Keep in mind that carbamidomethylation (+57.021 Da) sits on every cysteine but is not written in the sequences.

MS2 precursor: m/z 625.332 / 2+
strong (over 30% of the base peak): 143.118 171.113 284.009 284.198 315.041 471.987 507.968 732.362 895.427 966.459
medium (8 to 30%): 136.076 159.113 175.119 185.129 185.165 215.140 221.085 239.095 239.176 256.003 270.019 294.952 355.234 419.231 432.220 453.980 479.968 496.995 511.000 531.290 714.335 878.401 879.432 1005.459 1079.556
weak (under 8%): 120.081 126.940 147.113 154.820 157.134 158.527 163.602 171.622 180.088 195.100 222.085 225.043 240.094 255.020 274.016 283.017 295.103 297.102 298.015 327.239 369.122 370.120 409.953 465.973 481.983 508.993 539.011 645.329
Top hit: AVLAYSNVQER, confident, 99%
PTMs: none
Peak labels:
mz,ion
136.076,immonium Y
143.118,a2
157.134,LA-CO internal
171.113,b2
175.119,y1
185.129,LA internal
284.198,b3
327.239,a4
355.234,b4
432.220,y3
531.290,y4
645.329,y5
732.362,y6
878.401,y7-NH3
895.427,y7
966.459,y8
1079.556,y9

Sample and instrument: The specimen is from Homo sapiens. Fragmentation technique: HCD.